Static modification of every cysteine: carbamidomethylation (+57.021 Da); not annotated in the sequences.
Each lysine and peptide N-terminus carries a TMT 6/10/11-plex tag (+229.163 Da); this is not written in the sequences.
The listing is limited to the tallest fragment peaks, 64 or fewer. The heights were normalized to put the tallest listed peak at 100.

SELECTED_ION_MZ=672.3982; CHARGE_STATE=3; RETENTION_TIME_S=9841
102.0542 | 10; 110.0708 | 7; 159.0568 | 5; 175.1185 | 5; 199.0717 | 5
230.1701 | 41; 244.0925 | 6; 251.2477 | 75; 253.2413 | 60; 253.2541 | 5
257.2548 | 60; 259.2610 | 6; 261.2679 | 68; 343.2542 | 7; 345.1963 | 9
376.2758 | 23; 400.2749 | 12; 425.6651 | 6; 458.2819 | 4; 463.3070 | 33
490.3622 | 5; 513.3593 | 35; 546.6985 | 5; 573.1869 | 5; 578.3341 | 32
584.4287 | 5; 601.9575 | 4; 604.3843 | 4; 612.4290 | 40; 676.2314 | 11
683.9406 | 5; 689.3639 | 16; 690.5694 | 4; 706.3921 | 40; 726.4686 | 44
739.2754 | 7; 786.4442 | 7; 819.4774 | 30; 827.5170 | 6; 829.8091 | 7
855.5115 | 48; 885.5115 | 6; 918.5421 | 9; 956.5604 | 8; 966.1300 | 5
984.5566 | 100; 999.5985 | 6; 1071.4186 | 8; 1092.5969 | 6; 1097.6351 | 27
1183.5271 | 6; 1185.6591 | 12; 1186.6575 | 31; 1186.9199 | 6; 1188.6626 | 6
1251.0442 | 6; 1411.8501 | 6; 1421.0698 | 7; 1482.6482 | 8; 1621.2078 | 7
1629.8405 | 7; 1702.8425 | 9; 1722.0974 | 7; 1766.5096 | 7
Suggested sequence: IGIVNEELVLQDSK
Chance of being right: 99%
Other possibilities: none found
Mods: only the fixed ones
Molecular formula: C84[13C]8H157N19[15N]2O28
Precursor error: +0.6 ppm
Source protein: Twinfilin (MGAL_10B084437, A0A8B6FGA4)
Taxon: Mytilus galloprovincialis
Residues the ladder does not order: none
Peak identities: y1 (376.2758), y2 (463.3070), y3 (578.3341), y4 (706.3921), y5 (819.4774), y6 (918.5421), b1 (343.2542), b2 (400.2749), b3 (513.3593), b4 (612.4290), b5 (726.4686), b6 (855.5115), b7 (984.5566), b8 (1097.6351), y4-NH3 (689.3639), a4 (584.4287), a6 (827.5170), a7 (956.5604), NE internal (244.0925), E immonium (102.0542), tag ion (230.1701)

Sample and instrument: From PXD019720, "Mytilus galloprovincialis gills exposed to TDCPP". The sample originates from Mytilus galloprovincialis. Sample details: run type: fraction series; material: gills; mixed conditions: control, solvent control (acetone) and TDCPP 10 µg/L at 7 and 28 days; extract: high pH reversed-phase peptide fraction; fraction: fraction 4. The peptides result from digestion with trypsin. Data acquired on LTQ Orbitrap Elite.